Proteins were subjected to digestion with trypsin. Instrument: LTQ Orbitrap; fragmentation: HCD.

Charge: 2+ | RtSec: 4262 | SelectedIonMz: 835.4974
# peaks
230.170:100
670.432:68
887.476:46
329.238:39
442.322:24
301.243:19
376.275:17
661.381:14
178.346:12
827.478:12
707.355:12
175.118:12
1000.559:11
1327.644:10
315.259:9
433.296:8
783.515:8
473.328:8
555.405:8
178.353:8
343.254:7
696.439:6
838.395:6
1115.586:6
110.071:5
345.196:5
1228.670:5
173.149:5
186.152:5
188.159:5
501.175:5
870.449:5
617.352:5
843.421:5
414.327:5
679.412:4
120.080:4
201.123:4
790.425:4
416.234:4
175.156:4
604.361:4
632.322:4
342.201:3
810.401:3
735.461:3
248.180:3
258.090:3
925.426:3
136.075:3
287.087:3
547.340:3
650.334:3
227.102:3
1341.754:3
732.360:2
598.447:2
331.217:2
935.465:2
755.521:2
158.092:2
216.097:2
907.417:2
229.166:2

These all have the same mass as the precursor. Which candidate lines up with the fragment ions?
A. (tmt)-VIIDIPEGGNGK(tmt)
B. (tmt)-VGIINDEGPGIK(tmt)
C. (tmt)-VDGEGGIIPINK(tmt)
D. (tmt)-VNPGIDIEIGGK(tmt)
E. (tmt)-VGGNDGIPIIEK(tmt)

A
Count the b and y ions that match: 16 for A, 3 for B, 3 for C, 4 for D and 3 for E.

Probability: 99%
Labelled peaks: int. PE 227.102 | whole tag 230.170 | a1 301.243 | b1 329.238 | int. IID 342.201 | y1 376.275 | a2 414.327 | y2 433.296 | b2 442.322 | y3 547.340 | b3 555.405 | y4 604.361 | y5 661.381 | b4 670.432 | a5 755.521 | b5 783.515 | y6 790.425 | y7-NH3 870.449 | y7 887.476 | y8 1000.559 | y9 1115.586 | y10 1228.670 | y11 1341.754